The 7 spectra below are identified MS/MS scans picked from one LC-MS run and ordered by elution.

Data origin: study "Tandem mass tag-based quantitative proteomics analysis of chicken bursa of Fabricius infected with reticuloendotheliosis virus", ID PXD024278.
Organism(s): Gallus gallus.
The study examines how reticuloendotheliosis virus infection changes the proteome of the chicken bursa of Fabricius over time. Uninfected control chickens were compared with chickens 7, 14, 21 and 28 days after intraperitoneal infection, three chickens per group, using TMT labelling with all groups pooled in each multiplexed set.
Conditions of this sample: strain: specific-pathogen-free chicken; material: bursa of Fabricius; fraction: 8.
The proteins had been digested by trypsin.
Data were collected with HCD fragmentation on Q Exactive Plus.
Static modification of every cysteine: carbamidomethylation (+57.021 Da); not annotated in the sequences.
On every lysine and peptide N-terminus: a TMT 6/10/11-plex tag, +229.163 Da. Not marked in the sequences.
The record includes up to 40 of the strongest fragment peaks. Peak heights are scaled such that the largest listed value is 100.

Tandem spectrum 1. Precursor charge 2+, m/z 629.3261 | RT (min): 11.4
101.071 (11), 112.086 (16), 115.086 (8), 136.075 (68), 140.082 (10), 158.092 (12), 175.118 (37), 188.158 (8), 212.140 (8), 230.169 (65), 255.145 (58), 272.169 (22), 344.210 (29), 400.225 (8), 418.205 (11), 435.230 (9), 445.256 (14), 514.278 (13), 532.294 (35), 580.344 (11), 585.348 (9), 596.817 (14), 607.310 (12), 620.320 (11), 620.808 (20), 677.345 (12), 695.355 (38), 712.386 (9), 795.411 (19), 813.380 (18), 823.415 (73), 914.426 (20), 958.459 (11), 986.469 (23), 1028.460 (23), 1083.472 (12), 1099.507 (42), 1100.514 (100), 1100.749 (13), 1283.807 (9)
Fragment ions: [(823.415, "b5"), (136.075, "immonium Y"), (230.169, "cleaved tag"), (255.145, "y2-NH3"), (695.355, "b4"), (175.118, "y1"), (532.294, "b3"), (344.210, "b1"), (986.469, "b6"), (272.169, "y2"), (914.426, "y7"), (620.808, "p-NH3++"), (795.411, "a5"), (813.380, "y6"), (112.086, "immonium R-NH3"), (445.256, "b2"), (514.278, "b3-H2O"), (158.092, "y1-NH3"), (677.345, "b4-H2O"), (101.071, "immonium Q"), (620.320, "p-H2O++"), (418.205, "y3-NH3"), (435.230, "y3")]
Proposed peptides:
#1 NTSYQYPR (prob. 0.99)
PTMs: only the fixed ones | Chemical formula: C53[13C]4H85N14[15N]O17 | Theoretical neutral mass: 1256.6352 Da | Protein: PHD finger protein 20-like protein 1 (PHF20L1, Q5F3G6)

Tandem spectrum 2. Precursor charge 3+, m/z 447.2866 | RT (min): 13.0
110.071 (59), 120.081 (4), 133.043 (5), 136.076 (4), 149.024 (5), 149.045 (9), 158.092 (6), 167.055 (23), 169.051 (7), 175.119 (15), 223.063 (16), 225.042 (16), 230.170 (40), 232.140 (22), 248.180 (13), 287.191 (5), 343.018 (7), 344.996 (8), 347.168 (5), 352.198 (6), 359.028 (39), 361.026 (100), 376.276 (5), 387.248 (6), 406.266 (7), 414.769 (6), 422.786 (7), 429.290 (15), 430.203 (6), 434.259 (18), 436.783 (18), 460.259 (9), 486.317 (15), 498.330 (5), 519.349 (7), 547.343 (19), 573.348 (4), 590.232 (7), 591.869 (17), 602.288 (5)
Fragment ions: [(230.170, "cleaved tag"), (436.783, "b4++"), (175.119, "y1"), (486.317, "b5++"), (387.248, "b3++"), (158.092, "y1-NH3"), (352.198, "y3-NH3"), (498.330, "y7++")]
Proposed peptides:
#1 DKAVVPPR (prob. 0.90)
PTMs: only the fixed ones | Chemical formula: C55[13C]8H108N14[15N]2O15 | Theoretical neutral mass: 1338.8389 Da | Protein: Chromatin assembly factor 1 subunit A (CHAF1A, Q5R1T0)

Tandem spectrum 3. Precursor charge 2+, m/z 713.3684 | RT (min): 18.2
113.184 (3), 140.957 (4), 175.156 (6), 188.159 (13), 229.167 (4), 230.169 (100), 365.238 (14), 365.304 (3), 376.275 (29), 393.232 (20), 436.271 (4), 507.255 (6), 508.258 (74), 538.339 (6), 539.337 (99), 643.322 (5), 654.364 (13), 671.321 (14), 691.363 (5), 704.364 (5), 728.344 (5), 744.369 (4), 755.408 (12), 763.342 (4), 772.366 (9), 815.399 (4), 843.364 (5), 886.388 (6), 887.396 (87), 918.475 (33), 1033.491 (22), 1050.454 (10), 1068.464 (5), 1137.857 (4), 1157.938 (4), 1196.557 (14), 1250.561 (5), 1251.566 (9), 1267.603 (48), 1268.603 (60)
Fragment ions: [(230.169, "cleaved tag"), (539.337, "y2"), (887.396, "b5"), (508.258, "b2"), (918.475, "y5"), (376.275, "y1"), (1033.491, "y6"), (393.232, "b1"), (671.321, "b3"), (365.238, "a1"), (654.364, "y3"), (755.408, "y4"), (1050.454, "b6"), (772.366, "b4"), (704.364, "p-H2O++"), (643.322, "a3"), (744.369, "a4")]
Proposed peptides:
#1 YDYTDYK (prob. 0.99)
PTMs: only the fixed ones | Chemical formula: C61[13C]8H98N10[15N]2O20 | Theoretical neutral mass: 1424.7229 Da | Protein: Aldo-keto reductase family 1 member A1 (AKR1A1, Q5ZK84)

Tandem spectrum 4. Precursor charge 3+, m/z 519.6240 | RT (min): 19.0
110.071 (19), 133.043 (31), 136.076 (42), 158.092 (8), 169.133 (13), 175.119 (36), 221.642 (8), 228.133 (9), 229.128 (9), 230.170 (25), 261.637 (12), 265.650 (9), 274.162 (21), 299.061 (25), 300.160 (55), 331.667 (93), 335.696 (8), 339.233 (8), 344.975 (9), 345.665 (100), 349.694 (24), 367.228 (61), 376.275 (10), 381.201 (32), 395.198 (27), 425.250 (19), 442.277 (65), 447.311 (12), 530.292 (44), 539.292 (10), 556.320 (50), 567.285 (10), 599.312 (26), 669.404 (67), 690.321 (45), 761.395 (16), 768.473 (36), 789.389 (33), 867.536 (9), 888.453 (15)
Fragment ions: [(345.665, "b3++"), (669.404, "y6"), (442.277, "y4"), (367.228, "b1"), (556.320, "y5"), (690.321, "b3"), (530.292, "b2"), (136.076, "immonium Y"), (175.119, "y1"), (768.473, "y7"), (789.389, "b4"), (133.043, "immonium C(cam)"), (395.198, "b4++"), (230.170, "cleaved tag"), (425.250, "y4-NH3"), (110.071, "immonium H"), (761.395, "a4"), (888.453, "b5"), (539.292, "y5-NH3"), (265.650, "b2++"), (228.133, "internal LN"), (867.536, "y8"), (229.128, "y2-NH3"), (158.092, "y1-NH3"), (221.642, "y4++"), (339.233, "a1")]
Proposed peptides:
#1 HYCVVLNPVAR (prob. 0.99)
PTMs: only the fixed ones | Chemical formula: C67[13C]4H114N19[15N]O17S | Theoretical neutral mass: 1555.8496 Da

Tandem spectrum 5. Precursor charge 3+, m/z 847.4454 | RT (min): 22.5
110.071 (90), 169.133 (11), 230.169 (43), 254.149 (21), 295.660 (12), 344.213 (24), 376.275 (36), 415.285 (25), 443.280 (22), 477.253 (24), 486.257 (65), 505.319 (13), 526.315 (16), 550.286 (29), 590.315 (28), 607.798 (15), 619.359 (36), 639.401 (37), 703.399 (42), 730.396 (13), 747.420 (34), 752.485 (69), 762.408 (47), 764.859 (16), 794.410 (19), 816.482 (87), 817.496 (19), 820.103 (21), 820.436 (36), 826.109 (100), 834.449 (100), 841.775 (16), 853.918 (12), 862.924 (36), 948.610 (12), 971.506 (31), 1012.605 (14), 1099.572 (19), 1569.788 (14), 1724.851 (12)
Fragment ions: [(834.449, "y5"), (826.109, "p-CH4SO+++"), (110.071, "immonium H"), (816.482, "b5"), (752.485, "b5-CH4SO"), (486.257, "y6++"), (230.169, "cleaved tag"), (703.399, "b4"), (639.401, "b4-CH4SO"), (619.359, "y3"), (862.924, "y15++"), (376.275, "y1"), (747.420, "y4"), (971.506, "y6"), (550.286, "y8++"), (590.315, "b3"), (415.285, "a2"), (477.253, "y6-H2O++"), (344.213, "b1"), (443.280, "b2"), (254.149, "internal PVG"), (1099.572, "y8"), (841.775, "p-NH3+++"), (526.315, "b3-CH4SO"), (764.859, "y13++"), (607.798, "y9++"), (1012.605, "b7"), (730.396, "y4-NH3"), (505.319, "y2"), (1724.851, "y15"), (948.610, "b7-CH4SO"), (853.918, "y15-H2O++")]
Proposed peptides:
#1 NVM[Oxidation]LLPVGAADDGAHSQNEK (prob. 0.99)
PTMs: oxidation on M3 | Chemical formula: C102[13C]8H180N28[15N]2O36S | Theoretical neutral mass: 2539.3106 Da

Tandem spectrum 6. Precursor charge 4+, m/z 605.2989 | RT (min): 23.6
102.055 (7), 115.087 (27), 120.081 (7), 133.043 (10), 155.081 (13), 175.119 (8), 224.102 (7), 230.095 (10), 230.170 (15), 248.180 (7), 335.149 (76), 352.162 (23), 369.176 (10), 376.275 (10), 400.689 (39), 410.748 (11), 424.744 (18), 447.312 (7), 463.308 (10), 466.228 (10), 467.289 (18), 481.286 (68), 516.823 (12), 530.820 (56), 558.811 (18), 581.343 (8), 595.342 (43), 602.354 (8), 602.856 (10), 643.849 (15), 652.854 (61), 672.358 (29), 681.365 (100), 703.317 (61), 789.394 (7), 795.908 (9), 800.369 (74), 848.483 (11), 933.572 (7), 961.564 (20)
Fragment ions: [(681.365, "b10++"), (335.149, "y2"), (800.369, "y7"), (481.286, "b6++"), (703.317, "y6"), (652.854, "b9++"), (530.820, "b7++"), (595.342, "b8++"), (400.689, "y7++"), (672.358, "b10-H2O++"), (352.162, "y6++"), (961.564, "b6"), (424.744, "b5++"), (230.170, "cleaved tag"), (643.849, "b9-H2O++"), (155.081, "internal GP"), (848.483, "b5"), (369.176, "internal PGVD"), (133.043, "immonium C(cam)"), (466.228, "internal PPGVD"), (175.119, "y1"), (102.055, "immonium E"), (933.572, "a6"), (120.081, "immonium F")]
Proposed peptides:
#1 REVSFLVEDGPCPPGVDCR (prob. 0.99)
PTMs: only the fixed ones | Chemical formula: C100[13C]4H165N28[15N]O33S2 | Theoretical neutral mass: 2417.1671 Da

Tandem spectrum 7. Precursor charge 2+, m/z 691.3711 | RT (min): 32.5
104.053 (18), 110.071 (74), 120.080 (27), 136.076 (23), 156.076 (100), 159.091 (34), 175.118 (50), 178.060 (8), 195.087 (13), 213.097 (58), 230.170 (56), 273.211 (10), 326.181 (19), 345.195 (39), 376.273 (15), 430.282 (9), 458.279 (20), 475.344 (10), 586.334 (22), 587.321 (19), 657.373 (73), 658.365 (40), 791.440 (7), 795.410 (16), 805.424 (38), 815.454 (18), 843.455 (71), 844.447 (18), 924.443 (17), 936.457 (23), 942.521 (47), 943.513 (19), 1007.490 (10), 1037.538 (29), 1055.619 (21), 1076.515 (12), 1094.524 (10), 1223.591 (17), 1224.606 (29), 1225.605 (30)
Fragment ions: [(230.170, "cleaved tag"), (175.118, "y1"), (658.365, "b4"), (345.195, "b1"), (805.424, "b5"), (1037.538, "y9"), (120.080, "immonium F"), (936.457, "b6"), (458.279, "b2"), (587.321, "b3"), (104.053, "immonium M"), (924.443, "y8"), (795.410, "y7"), (1076.515, "b8-H2O"), (1094.524, "b8"), (1007.490, "b7"), (430.282, "a2")]
Proposed peptides:
#1 DLEAFMASLR (prob. 0.99)
PTMs: only the fixed ones | Chemical formula: C58[13C]4H101N14[15N]O18S | Theoretical neutral mass: 1380.7274 Da | Protein: Nesprin-2 (SYNE2, A0A8V0YVI8)